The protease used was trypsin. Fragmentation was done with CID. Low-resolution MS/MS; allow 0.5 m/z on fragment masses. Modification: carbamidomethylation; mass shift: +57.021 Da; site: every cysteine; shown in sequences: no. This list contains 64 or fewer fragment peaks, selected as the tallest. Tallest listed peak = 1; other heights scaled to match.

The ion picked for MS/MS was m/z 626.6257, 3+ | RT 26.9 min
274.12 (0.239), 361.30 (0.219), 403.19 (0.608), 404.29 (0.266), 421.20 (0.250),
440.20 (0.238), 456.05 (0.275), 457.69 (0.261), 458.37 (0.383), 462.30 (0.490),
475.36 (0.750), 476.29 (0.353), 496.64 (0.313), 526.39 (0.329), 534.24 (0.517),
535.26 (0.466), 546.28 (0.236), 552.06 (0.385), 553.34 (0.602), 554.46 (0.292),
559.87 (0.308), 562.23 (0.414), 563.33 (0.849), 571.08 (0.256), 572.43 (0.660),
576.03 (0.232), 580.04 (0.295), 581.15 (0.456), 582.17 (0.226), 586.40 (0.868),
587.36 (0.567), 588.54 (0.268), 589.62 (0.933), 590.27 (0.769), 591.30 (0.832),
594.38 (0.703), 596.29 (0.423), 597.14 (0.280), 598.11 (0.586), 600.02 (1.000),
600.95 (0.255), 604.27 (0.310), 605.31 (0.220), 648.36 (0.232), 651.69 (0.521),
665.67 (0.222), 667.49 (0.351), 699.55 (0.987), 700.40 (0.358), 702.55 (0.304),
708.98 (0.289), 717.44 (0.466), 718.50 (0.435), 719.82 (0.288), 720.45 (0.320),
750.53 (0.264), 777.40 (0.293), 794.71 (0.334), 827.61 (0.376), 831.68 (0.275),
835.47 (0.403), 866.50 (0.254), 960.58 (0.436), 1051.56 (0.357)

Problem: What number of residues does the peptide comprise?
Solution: Residues: 17.

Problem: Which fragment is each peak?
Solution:
ion	m/z
y3	361.30
y4	462.30
y5	591.30
y6	720.45
y7	835.47
y9	1051.56
y9^2	526.39
y10^2	590.27
b7	699.55
b8	827.61
b11^2	580.04
b13^2	708.98
y16-H2O^2	866.50
b11-H2O^2	571.08
b14-H2O^2	750.53
b7 M+1	700.40

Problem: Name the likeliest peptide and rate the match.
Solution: KIVDSGVQTDDEETADR
Match probability: 99%

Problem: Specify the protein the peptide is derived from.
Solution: Protein piccolo (Pclo, Q9QYX7, Mus musculus), residues 3368 to 3384 (other genes whose proteins hold it: 1).

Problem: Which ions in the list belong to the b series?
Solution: b7, b8, b11 and b13.